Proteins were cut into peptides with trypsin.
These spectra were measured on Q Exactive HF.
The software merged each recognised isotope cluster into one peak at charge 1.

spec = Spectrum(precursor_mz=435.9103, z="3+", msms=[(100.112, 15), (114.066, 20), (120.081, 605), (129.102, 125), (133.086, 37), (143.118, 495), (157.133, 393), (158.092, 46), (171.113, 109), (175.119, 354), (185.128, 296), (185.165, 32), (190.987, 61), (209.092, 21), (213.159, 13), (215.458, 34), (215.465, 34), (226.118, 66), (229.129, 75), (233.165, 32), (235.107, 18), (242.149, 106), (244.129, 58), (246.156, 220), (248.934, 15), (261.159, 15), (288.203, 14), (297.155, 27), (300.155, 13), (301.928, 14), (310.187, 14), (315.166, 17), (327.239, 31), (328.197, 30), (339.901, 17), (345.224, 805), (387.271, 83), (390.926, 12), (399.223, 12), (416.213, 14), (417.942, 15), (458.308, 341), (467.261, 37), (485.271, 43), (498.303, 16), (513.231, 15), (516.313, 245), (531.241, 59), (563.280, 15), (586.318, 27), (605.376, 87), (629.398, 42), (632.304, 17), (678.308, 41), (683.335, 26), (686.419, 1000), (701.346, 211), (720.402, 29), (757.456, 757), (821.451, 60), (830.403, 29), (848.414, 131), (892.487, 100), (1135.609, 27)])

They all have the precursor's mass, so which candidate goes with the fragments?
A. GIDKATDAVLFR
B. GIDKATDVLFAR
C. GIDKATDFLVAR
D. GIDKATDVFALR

C, namely GIDKATDFLVAR.

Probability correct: 0.99
Marked peaks: Imm-F at 120.081, a2 at 143.118, y1-17 at 158.092, b2 at 171.113, y1 at 175.119, internal-LV-28 at 185.165, internal-LV at 213.159, y2-17 at 229.129, internal-FL-28 at 233.165, internal-DK at 244.129, y2 at 246.156, internal-FL at 261.159, internal-DKA at 315.166, y3-17 at 328.197, y3 at 345.224, internal-DKAT at 416.213, y4 at 458.308, b5-18 at 467.261, b5 at 485.271, b6 at 586.318, y5 at 605.376, b7-18 at 683.335, b7 at 701.346, y6 at 720.402, y7 at 821.451, b8-18 at 830.403, b8 at 848.414, y8 at 892.487, y10 at 1135.609